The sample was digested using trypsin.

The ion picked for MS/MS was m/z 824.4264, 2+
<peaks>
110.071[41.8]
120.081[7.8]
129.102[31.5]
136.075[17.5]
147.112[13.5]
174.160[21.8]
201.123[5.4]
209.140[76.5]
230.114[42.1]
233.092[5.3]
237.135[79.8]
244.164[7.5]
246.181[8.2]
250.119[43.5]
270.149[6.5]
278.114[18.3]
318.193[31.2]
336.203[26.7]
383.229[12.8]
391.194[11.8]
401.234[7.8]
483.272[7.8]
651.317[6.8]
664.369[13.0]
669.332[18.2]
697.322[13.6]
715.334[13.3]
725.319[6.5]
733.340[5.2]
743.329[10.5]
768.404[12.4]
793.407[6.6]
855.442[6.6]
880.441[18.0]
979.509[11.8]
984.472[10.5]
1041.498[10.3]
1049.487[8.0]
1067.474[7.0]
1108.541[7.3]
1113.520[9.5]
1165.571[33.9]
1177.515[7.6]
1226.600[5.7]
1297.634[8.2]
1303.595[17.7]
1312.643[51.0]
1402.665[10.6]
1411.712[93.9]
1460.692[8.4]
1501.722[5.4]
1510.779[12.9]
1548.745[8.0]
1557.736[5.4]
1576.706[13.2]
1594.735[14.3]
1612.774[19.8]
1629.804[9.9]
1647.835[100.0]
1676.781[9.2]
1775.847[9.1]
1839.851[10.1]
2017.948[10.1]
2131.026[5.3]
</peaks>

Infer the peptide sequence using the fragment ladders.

Precursor neutral mass is 1646.838 Da (m/z 824.4264, charge state 2+).

y series from the C-terminal end, starting value H2O + H+ (19.018):
y1 147.112: +128.094 = K
y2 246.181: +99.069 = V
y(n) 664.369: +418.188 = a gap of unknown composition
y(n) 793.407: +129.038 = E
y(n) 880.441: +87.034 = S
y(n) 979.509: +99.068 = V
y(n) 1165.571: +186.062 = possibly W, or A + D, or E + G
y(n) 1312.643: +147.072 = F
y(n) 1411.712: +99.069 = V
y(n) 1510.779: +99.067 = V
Intact peptide (MH+) less the final y ion: 137.07 = H

Take a proton (1.007) as the start and read the b series from the N-terminus:
b2 237.135: +236.128 = possibly H + V
b3 336.203: +99.068 = V
b4 483.272: +147.069 = F
b(n) 669.332: +186.060 = possibly W, or A + D, or E + G
b(n) 768.404: +99.072 = V
b(n) 855.442: +87.038 = S
b(n) 984.472: +129.030 = E
b(n) 1041.498: +57.026 = G
b(n) 1303.595: +262.097 = possibly D + F, or M + M
b(n) 1402.665: +99.070 = V
b(n) 1501.722: +99.057 = V
The last b ion falls 128.11 short of MH+ minus water, which corresponds to K

Partial sequence: HVVF[gap 186.060]VSEG[gap 262.097]VVK.

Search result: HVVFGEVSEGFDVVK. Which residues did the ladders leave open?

GE weighs 186.064, for the gap of 186.060.
FD weighs 262.095, for the gap of 262.097.
Whole peptide: calculated 1646.830 Da, measured 1646.838.

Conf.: secure, 99%
Interpreted peaks: imm(H) (110.07) | imm(F) (120.08) | y1-18 (129.10) | y1 (147.11) | a2 (209.14) | b2 (237.14) | y2 (246.18) | b3-18 (318.19) | b3 (336.20) | b4 (483.27) | y6 (664.37) | b6 (669.33) | b7 (768.40) | y7 (793.41) | b8 (855.44) | y8 (880.44) | y9 (979.51) | b9 (984.47) | b10 (1041.50) | y11 (1165.57) | b12 (1303.60) | y12 (1312.64) | b13 (1402.67) | y13 (1411.71) | b14 (1501.72) | y14 (1510.78) | parent (1647.84)